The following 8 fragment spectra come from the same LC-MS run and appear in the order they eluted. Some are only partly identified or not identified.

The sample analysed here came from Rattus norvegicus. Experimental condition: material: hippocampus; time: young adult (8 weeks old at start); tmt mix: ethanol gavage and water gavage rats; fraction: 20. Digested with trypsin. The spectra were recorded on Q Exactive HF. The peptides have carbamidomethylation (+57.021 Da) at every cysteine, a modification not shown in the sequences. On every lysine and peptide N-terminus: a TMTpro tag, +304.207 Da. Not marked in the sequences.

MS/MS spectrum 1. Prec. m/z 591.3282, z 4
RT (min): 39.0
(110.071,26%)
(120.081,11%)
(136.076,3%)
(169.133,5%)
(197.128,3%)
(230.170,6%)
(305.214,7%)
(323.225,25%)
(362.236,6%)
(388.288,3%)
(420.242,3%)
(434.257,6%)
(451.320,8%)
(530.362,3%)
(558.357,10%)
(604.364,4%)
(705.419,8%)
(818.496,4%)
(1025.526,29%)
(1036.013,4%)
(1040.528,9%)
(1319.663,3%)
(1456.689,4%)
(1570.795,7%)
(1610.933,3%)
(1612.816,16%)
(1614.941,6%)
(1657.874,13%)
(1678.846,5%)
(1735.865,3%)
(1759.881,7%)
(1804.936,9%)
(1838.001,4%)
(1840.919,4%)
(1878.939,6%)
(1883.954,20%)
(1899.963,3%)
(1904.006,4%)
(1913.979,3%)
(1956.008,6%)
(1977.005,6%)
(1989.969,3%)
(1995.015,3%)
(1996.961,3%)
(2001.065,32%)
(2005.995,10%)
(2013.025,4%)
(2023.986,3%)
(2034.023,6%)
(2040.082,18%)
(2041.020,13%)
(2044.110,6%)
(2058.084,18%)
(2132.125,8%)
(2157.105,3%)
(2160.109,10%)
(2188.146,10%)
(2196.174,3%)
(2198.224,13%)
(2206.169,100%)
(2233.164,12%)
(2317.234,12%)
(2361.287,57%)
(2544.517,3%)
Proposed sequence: no peptide assigned
Measured neutral mass: 2361.284 Da

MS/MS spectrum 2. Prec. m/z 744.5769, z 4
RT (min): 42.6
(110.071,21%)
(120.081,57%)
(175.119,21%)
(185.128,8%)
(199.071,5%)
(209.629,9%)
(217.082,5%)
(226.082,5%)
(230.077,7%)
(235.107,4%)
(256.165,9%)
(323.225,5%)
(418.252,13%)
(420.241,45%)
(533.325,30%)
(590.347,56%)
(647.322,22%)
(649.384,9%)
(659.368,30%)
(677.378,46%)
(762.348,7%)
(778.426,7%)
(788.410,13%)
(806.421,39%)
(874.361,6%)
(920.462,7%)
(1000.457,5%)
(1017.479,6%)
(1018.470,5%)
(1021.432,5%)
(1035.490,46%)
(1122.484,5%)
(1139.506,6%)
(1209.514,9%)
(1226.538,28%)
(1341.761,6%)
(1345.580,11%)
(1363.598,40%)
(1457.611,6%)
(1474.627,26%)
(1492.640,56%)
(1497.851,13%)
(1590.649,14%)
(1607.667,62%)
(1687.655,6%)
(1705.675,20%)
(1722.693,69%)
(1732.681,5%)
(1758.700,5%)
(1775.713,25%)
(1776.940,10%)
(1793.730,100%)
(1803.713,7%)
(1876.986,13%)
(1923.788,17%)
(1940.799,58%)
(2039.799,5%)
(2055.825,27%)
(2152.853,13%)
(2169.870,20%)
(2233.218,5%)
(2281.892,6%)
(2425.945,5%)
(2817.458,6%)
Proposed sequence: DIGSENDFADDEHSTFEDNDSRR
Confidence in the match: 0.99
Error: +0.4 ppm | Matched intensity: 90% | Measured neutral mass: 2974.278 Da | Order taken from the database: T15-E17, N19-D20, S21-R22
What each peak is:
y15 1793.730
y14 1722.693
y13 1607.667
y16 1940.799
immonium F 120.081
b3 590.347
y12 1492.640
b7 1035.490
b4 677.378
b1 420.241
y11 1363.598
b5 806.421
b2 533.325
b4-H2O 659.368
y10 1226.538
y17 2055.825
y12-H2O 1474.627
y15-H2O 1775.713
y5 647.322
immonium H 110.071
y1 175.119
y14-NH3 1705.675
y18 2169.870
y16-NH3 1923.788
y13-NH3 1590.649
y3 418.252
y18-NH3 2152.853
b5-H2O 788.410
y11-H2O 1345.580
a4 649.384
y10-NH3 1209.514
y3++ 209.629
b6 920.462
y6 762.348
a5 778.426
ND internal 230.077
y9 1139.506
y19-NH3 2281.892
y7-NH3 874.361
b7-H2O 1017.479
y9-NH3 1122.484
b7-NH3 1018.470
SE-H2O internal 199.071
SE internal 217.082
y8-NH3 1021.432

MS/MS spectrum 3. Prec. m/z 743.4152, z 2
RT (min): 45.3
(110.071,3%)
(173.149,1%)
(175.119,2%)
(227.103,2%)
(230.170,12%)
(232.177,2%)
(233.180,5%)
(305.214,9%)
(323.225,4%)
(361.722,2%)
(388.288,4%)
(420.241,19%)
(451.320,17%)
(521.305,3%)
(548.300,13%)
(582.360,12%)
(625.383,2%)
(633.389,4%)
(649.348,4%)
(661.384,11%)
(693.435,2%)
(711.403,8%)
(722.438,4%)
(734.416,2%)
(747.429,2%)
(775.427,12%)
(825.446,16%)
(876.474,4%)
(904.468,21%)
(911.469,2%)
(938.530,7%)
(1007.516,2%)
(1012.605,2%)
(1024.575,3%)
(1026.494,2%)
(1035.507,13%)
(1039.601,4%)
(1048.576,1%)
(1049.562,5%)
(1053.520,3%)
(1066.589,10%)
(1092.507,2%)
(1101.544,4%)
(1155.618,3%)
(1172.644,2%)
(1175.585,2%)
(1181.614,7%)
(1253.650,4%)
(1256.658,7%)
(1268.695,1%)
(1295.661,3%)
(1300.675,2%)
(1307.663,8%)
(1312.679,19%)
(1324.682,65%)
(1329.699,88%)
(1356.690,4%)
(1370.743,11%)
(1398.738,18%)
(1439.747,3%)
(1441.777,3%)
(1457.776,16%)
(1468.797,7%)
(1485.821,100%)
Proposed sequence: DQLNEMK
Confidence in the match: 0.99
Error: +0.3 ppm | Matched intensity: 46% | Protein match: Microtubule-actin cross-linking factor 1 (Macf1, D3ZHV2) | Organism: Rattus norvegicus | Measured neutral mass: 1484.816 Da | Order taken from the database: none
What each peak is:
parent 1485.821
b5 904.468
b1 420.241
y1 451.320
y4 825.446
b6 1035.507
b2 548.300
b4 775.427
y2 582.360
b3 661.384
y6 1066.589
tag ion 305.214
y3 711.403
y5 938.530
y6-NH3 1049.562
a3 633.389
a5 876.474
a6 1007.516
parent-H2O++ 734.416
a4 747.429
y6-H2O 1048.576

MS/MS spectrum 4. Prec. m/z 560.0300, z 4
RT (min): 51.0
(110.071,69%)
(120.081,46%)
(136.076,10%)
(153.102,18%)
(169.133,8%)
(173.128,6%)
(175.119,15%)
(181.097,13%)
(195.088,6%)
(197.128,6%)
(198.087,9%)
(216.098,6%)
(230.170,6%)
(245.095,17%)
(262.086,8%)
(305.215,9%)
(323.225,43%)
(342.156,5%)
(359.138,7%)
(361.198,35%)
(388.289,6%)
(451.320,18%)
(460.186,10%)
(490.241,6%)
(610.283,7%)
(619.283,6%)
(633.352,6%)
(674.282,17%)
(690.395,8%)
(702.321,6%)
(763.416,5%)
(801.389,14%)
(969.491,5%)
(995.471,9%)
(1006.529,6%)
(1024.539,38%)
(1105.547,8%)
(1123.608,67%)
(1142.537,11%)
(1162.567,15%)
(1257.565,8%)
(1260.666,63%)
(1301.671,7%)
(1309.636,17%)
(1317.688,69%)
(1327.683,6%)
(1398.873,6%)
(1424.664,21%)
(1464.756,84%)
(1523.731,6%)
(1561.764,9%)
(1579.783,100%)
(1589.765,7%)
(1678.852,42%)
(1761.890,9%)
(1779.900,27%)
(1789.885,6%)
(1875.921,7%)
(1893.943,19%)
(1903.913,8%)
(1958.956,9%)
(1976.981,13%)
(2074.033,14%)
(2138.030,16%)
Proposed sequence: unknown
Measured neutral mass: 2236.091 Da

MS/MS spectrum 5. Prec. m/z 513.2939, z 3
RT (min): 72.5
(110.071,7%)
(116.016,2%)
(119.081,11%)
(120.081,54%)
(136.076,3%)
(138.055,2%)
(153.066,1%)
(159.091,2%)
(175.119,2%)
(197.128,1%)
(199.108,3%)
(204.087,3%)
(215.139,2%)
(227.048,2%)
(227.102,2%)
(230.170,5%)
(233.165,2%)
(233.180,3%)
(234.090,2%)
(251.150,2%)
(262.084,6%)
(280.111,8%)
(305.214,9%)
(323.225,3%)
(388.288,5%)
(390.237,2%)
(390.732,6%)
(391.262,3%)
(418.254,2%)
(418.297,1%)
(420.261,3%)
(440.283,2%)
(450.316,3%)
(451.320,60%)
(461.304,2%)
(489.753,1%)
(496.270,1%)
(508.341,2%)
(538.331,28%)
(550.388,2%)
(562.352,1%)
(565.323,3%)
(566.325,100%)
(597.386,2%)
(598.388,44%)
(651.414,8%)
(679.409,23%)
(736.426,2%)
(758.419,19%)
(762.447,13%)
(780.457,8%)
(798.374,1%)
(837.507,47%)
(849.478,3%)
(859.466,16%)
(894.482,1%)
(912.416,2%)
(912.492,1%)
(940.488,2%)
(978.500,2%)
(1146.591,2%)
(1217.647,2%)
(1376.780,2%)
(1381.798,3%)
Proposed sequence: NFITCFK
Confidence in the match: 0.99
Error: -1.4 ppm | Matched intensity: 70% | Protein match: UPF0598 protein C8orf82 homolog (Q642A4) | Organism: Rattus norvegicus | Measured neutral mass: 1536.860 Da | Order taken from the database: N1-F2
What each peak is:
b2 566.325
y1 451.320
immonium F 120.081
y2 598.388
a2 538.331
b3 679.409
y3 758.419
y4 859.466
b4-H2O 762.447
tag ion 305.214
a3 651.414
b4 780.457
TC internal 262.084
a1 391.262
IT internal 215.139
TC-CO internal 234.090
b5 940.488
a5 912.492
IT-H2O internal 197.128

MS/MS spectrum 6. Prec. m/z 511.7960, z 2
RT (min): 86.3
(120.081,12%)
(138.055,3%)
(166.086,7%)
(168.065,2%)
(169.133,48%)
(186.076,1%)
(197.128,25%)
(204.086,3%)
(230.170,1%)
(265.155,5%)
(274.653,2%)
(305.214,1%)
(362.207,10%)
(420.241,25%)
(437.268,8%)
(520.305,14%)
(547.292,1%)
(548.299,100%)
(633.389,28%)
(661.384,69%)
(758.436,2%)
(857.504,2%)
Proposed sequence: no peptide assigned
Measured neutral mass: 1021.577 Da

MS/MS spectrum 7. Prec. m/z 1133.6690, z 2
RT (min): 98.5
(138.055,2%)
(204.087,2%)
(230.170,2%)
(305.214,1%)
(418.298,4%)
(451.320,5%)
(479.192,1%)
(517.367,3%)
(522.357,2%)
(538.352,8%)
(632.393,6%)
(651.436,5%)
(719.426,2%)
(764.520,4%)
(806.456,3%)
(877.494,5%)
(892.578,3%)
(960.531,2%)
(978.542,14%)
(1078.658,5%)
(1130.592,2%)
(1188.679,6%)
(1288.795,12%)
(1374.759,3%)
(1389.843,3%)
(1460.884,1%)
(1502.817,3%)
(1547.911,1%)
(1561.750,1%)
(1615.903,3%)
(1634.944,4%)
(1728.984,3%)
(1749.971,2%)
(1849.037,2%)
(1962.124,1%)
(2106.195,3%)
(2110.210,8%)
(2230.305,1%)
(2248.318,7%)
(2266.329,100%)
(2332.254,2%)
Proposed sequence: LVDSSATPIWQLISK
Confidence in the match: 0.99
Error: +0.2 ppm | Matched intensity: 87% | Protein match: Ubiquitin-like protein 4A (Ubl4a, B2GV38) | Organism: Rattus norvegicus | Measured neutral mass: 2265.323 Da | Order taken from the database: P8-I9
What each peak is:
parent 2266.329
b7 978.542
y8 1288.795
y2 538.352
b9 1188.679
b3 632.393
y1 451.320
y6 1078.658
b6 877.494
y3 651.436
y4 764.520
b1 418.298
y12 1634.944
b11 1502.817
b2 517.367
b12 1615.903
b13 1728.984
b10 1374.759
y5 892.578
b5 806.456
y9 1389.843
b7-H2O 960.531
y13 1749.971
b4 719.426
y14 1849.037
y10 1460.884
tag ion 305.214
y11 1547.911

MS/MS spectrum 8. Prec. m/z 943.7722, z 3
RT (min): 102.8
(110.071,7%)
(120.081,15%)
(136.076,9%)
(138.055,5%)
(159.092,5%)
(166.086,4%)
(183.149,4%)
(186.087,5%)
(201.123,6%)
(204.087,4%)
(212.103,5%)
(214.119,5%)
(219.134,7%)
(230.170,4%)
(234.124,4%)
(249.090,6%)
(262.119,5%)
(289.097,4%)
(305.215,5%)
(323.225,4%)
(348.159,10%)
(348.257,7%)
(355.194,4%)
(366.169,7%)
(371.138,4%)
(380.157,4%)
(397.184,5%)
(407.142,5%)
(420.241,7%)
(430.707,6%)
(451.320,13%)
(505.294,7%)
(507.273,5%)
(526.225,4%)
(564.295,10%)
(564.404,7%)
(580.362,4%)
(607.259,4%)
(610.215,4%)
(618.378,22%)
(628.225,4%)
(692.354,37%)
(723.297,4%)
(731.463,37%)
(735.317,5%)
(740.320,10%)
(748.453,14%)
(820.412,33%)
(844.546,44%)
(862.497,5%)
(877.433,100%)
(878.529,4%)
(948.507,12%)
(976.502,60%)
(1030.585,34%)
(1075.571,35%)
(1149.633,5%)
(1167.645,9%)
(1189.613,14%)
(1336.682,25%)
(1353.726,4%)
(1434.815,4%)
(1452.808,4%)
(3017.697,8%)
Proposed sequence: DSGQQGVVNFSYDDFIQCVM(+15.99)TV
Confidence in the match: 0.99
Error: -0.4 ppm | Matched intensity: 58% | Protein match: Sorcin (Sri, A0ABK0LJ61) | Organism: Rattus norvegicus | Measured neutral mass: 2828.295 Da | Order taken from the database: S11-V19, T21-V22
What each peak is:
b6 877.433
b7 976.502
b4 692.354
b8 1075.571
b5 820.412
b10 1336.682
immonium F 120.081
b9 1189.613
a7 948.507
y3-H2O 348.159
b3 564.295
immonium Y 136.076
y2 219.134
b1 420.241
y3 366.169
M(+15.99)T internal 249.090
y2-H2O 201.123
VN internal 214.119
CVM(+15.99) internal 407.142
NF internal 262.119
b2 507.273
GQ internal 186.087
y6-H2O 735.317
tag ion 305.215
NF-CO internal 234.124
QC internal 289.097
y5-H2O 607.259